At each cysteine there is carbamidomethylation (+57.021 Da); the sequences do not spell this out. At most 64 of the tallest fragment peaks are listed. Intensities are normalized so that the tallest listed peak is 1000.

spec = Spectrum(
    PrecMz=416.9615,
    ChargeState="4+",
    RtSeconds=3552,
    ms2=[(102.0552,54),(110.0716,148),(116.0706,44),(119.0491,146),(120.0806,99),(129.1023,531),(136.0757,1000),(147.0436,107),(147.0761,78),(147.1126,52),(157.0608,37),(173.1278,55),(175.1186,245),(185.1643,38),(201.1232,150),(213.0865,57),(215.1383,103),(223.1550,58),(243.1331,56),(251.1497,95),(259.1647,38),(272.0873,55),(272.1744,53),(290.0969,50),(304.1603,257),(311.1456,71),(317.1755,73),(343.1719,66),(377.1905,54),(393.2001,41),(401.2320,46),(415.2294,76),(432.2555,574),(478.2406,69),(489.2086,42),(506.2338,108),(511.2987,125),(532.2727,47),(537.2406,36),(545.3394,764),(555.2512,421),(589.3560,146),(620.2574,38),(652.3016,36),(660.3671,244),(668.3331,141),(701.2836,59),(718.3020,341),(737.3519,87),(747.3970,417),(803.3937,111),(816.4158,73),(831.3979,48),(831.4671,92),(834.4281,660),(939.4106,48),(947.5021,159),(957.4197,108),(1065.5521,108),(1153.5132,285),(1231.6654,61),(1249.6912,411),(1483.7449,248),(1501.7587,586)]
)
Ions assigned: 175.1186 y1 +R, 304.1603 y2 +E, 432.2555 y3 +K, 545.3394 y4 +I, 660.3671 y5 +D, 747.3970 y6 +S, 834.4281 y7 +S, 1501.7587 y13, 377.1905 b3 +YGR, 506.2338 b4 +E, 831.3979 b7 +PDL, 415.2294 y3-NH3, 816.4158 y7-H2O, 1483.7449 y13-H2O, 489.2086 b4-NH3, 701.2836 b6-NH3, 478.2406 a4, 173.1278 int(LS-CO), 201.1232 int(LS), 213.0865 int(PD), 272.0873 int(SSD-H2O), 290.0969 int(SSD), 343.1719 int(GRE), 102.0552 imm E, 136.0757 imm Y
First choice: YGREPDLSSDIKER, probability 99%
PTMs: none
Formula: C70H113N21O26
Calculated monoisotopic mass: 1663.8166 Da
Precursor error: +0.2 ppm

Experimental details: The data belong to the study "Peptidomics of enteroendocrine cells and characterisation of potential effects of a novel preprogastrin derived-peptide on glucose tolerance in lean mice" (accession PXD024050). The sample analysed here came from Mus musculus. Protease digestion: not performed. The data come from Q Exactive.